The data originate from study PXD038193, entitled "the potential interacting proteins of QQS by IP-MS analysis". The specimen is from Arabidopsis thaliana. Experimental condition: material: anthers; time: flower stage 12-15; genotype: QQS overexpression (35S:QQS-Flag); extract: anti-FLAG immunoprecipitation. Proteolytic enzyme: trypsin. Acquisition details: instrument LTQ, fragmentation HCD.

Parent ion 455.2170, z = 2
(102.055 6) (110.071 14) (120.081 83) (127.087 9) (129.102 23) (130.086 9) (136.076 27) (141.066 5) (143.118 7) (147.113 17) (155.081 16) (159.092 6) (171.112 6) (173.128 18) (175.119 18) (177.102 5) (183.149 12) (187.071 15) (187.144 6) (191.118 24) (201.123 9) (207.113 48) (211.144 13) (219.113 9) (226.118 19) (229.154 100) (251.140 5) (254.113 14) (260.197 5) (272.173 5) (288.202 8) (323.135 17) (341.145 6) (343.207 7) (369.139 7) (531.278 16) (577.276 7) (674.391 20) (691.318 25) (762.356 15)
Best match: FANC[Carbamidomethyl]ELR (confidence 0.98)
PTMs: carbamidomethylation on C4; Formula: C38H60N12O12S; Precursor mass error: +2.2 ppm; Explained intensity: 29%
Explained peaks:
* 175.12 = y(1)
* 288.20 = y(2)
* 577.28 = y(4)
* 691.32 = y(5)
* 762.36 = y(6)
* 219.11 = b(2)
* 191.12 = a(2)
* 102.06 = immonium E
* 120.08 = immonium F